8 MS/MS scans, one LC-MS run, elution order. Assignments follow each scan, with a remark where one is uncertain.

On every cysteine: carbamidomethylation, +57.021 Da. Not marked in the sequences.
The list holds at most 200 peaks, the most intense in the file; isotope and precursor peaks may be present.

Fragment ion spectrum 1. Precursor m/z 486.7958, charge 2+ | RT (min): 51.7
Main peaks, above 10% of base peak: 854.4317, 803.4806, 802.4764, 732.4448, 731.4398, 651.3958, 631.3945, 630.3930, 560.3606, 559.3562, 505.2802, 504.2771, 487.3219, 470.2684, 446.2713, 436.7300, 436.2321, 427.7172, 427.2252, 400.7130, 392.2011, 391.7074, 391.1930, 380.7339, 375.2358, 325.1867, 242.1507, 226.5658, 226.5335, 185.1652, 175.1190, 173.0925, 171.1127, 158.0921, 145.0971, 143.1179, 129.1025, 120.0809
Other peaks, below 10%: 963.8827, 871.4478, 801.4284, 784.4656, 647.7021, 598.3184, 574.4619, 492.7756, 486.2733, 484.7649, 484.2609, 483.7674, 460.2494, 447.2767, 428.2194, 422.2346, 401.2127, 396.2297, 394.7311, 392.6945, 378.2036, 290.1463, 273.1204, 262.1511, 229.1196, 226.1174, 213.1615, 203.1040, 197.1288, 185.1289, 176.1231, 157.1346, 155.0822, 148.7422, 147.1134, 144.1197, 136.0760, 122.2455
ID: GLATALALSR
Confidence: 0.98
Explained intensity: 53%
Ion assignments: [(175.1190, "y1"), (262.1511, "y2"), (375.2358, "y3"), (446.2713, "y4"), (559.3562, "y5"), (630.3930, "y6"), (731.4398, "y7"), (802.4764, "y8"), (171.1127, "b2"), (242.1507, "b3"), (158.0921, "y1-NH3"), (784.4656, "y8-H2O"), (325.1867, "b4-H2O"), (143.1179, "a2"), (145.0971, "internal-AT-CO"), (155.0822, "internal-AT-H2O"), (157.1346, "internal-LA-CO"), (173.0925, "internal-AT"), (185.1289, "internal-LA"), (144.1197, "a2 M+1"), (176.1231, "y1 M+1"), (447.2767, "y4 M+1"), (560.3606, "y5 M+1"), (631.3945, "y6 M+1"), (732.4448, "y7 M+1"), (803.4806, "y8 M+1")]

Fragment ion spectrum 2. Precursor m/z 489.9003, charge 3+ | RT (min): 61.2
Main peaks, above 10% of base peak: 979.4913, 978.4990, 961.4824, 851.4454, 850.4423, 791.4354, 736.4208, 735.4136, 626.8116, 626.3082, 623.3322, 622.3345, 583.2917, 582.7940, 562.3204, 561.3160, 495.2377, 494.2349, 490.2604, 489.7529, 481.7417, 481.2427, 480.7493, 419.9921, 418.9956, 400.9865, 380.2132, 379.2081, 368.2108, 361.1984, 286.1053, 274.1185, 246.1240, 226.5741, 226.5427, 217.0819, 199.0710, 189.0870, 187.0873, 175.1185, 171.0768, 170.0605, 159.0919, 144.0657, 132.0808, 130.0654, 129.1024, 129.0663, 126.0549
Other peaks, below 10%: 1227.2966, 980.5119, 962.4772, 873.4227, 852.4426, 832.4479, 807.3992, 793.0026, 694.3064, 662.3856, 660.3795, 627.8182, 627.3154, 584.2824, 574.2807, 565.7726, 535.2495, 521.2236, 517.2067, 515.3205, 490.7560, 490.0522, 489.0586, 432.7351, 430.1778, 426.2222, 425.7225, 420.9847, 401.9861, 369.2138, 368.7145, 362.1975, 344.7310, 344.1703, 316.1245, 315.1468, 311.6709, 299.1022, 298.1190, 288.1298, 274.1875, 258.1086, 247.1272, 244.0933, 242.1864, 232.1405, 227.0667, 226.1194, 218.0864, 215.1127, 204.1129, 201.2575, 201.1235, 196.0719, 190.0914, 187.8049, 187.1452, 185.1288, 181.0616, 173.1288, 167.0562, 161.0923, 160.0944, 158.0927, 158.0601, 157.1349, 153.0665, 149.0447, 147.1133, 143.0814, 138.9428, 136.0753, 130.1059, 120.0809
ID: DTSWQDLKDFGR
Confidence: 0.99
Explained intensity: 56%
Ion assignments: [(175.1185, "y1"), (232.1405, "y2"), (379.2081, "y3"), (494.2349, "y4"), (622.3345, "y5"), (311.6709, "y5^2"), (735.4136, "y6"), (368.2108, "y6^2"), (850.4423, "y7"), (425.7225, "y7^2"), (978.4990, "y8"), (582.7940, "y9^2"), (626.3082, "y10^2"), (217.0819, "b2"), (158.0927, "y1-NH3"), (215.1127, "y2-NH3"), (361.1984, "y3-H2O"), (480.7493, "y8-H2O^2"), (481.2427, "y8-NH3^2"), (574.2807, "y9-NH3^2"), (199.0710, "b2-H2O"), (286.1053, "b3-H2O"), (189.0870, "a2"), (242.1864, "internal-LK"), (244.0933, "internal-QD"), (246.1240, "internal-SW-CO"), (274.1185, "internal-SW"), (315.1468, "internal-WQ"), (517.2067, "internal-SWQD"), (120.0809, "immonium F"), (159.0919, "immonium W"), (160.0944, "immonium W M+1"), (190.0914, "a2 M+1"), (218.0864, "b2 M+1"), (247.1272, "internal-SW-CO M+1"), (368.7145, "y6^2 M+1"), (369.2138, "y6^2 M+2"), (380.2132, "y3 M+1"), (426.2222, "y7^2 M+1"), (481.7417, "y8-NH3^2 M+1"), (495.2377, "y4 M+1"), (583.2917, "y9^2 M+1"), (623.3322, "y5 M+1"), (626.8116, "y10^2 M+1"), (627.3154, "y10^2 M+2"), (627.8182, "y10^2 M+3"), (736.4208, "y6 M+1"), (851.4454, "y7 M+1"), (852.4426, "y7 M+2")]

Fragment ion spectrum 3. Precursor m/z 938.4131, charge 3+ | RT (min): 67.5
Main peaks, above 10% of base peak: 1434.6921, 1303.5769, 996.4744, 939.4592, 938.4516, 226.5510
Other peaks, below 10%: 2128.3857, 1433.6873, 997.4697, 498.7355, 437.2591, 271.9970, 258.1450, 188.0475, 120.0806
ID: GAGLGGWM(ox)NM(ox)ENFISGYPGCEHQIR
Confidence: 0.60
Ion assignments: [(996.4744, "y8"), (498.7355, "y8^2"), (1303.5769, "y11"), (258.1450, "internal-ISG"), (120.0806, "immonium F"), (997.4697, "y8 M+1")]

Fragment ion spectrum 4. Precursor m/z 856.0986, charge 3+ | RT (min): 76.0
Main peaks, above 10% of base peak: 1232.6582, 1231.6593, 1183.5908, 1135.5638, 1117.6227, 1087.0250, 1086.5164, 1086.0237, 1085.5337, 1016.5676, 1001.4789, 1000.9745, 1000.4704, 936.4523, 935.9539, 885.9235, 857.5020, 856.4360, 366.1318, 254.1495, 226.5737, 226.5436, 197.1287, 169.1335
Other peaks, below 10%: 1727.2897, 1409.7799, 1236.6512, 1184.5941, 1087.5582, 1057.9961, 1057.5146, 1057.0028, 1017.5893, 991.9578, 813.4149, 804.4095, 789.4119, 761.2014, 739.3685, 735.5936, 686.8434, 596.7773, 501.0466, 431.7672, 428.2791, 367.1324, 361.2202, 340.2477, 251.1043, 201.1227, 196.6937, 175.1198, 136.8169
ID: LSPVGIETYENEQEDLRFGLTR
Confidence: 0.90
Explained intensity: 27%
Ion assignments: [(175.1198, "y1"), (431.7672, "y7^2"), (739.3685, "y12^2"), (935.9539, "y15^2"), (1000.4704, "y16^2"), (1057.0028, "y17^2"), (1085.5337, "y18^2"), (1183.5908, "y20^2"), (201.1227, "b2"), (991.9578, "y16-NH3^2"), (254.1495, "internal-PVG"), (936.4523, "y15^2 M+1"), (1000.9745, "y16^2 M+1"), (1001.4789, "y16^2 M+2")]
Another precursor seems to contribute: SYDINTGSDIGLLSVR/2 at m/z 855.44, with b2 251.1043, y3 361.2202, b3 366.1318, y11 1117.6227, y12 1231.6593

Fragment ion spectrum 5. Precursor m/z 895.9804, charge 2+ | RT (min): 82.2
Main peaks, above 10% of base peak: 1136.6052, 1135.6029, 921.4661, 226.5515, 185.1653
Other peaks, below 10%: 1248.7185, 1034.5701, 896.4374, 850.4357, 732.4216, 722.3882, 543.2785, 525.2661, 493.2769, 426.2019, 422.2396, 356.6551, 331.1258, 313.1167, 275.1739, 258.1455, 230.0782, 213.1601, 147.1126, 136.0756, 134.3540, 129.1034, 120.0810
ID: VINDTITLAEVEAFQK
Confidence: 0.99
Explained intensity: 46%
Ion assignments: [(147.1126, "y1"), (275.1739, "y2"), (422.2396, "y3"), (493.2769, "y4"), (850.4357, "y7"), (921.4661, "y8"), (1034.5701, "y9"), (1135.6029, "y10"), (213.1601, "b2"), (543.2785, "b5"), (129.1034, "y1-H2O"), (258.1455, "y2-NH3"), (525.2661, "b5-H2O"), (185.1653, "a2"), (313.1167, "internal-NDT-H2O"), (331.1258, "internal-NDT"), (120.0810, "immonium F"), (1136.6052, "y10 M+1")]

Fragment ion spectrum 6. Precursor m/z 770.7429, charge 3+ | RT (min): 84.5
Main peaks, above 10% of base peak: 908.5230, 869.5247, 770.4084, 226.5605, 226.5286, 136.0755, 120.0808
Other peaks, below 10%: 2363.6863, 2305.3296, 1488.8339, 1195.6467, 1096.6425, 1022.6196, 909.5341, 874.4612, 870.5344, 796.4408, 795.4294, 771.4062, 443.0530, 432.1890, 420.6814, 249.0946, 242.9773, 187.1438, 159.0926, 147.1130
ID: AGYGTILFFEDQVPVRELQK
Confidence: 0.60
Ion assignments: [(147.1130, "y1"), (869.5247, "y7"), (1096.6425, "y9"), (874.4612, "y14^2"), (432.1890, "b5-H2O"), (120.0808, "immonium F"), (136.0755, "immonium Y"), (870.5344, "y7 M+1")]

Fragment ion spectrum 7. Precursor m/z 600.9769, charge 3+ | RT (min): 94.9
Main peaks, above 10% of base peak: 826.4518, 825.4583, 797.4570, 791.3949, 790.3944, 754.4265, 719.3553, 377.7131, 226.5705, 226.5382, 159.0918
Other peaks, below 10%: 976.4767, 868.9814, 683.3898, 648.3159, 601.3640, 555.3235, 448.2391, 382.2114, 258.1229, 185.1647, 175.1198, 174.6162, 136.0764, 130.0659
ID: RADVLQAAWAAAEAAMR
Confidence: 0.99
Explained intensity: 44%
Ion assignments: [(175.1198, "y1"), (448.2391, "y4"), (648.3159, "y6"), (719.3553, "y7"), (790.3944, "y8"), (976.4767, "y9"), (555.3235, "b5"), (683.3898, "b6"), (754.4265, "b7"), (377.7131, "b7^2"), (825.4583, "b8"), (258.1229, "internal-AW"), (159.0918, "immonium W"), (791.3949, "y8 M+1")]

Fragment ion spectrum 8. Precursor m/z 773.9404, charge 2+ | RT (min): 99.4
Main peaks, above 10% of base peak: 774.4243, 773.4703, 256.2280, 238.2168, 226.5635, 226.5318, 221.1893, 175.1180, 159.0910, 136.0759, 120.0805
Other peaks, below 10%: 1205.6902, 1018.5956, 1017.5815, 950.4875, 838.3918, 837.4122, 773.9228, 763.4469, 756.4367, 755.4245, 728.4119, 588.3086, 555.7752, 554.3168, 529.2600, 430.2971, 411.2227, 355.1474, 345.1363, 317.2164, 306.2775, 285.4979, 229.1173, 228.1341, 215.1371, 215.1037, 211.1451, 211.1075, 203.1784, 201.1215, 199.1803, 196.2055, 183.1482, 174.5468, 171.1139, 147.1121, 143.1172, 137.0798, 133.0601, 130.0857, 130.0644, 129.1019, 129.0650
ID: (ac)-SVISTPITELFGIK
Confidence: 0.90
Explained intensity: 13%
Ion assignments: [(147.1121, "y1"), (317.2164, "y3"), (229.1173, "b2"), (129.1019, "y1-H2O"), (130.0857, "y1-NH3"), (211.1075, "b2-H2O"), (411.2227, "b4-H2O"), (201.1215, "a2"), (120.0805, "immonium F")]

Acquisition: The sample under study is from Fomitopsis pinicola. Shotgun proteomics compared the brown-rot fungus Fomitopsis pinicola grown in solid-state culture on pine wood under normoxia (air) and anoxia (nitrogen). The aim was to characterise the molecular changes, including wood-degrading enzymes, induced by each atmosphere. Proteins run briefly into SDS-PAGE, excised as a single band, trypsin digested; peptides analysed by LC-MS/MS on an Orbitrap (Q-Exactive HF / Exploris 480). The digesting enzyme was trypsin. Recorded on Orbitrap Exploris 480.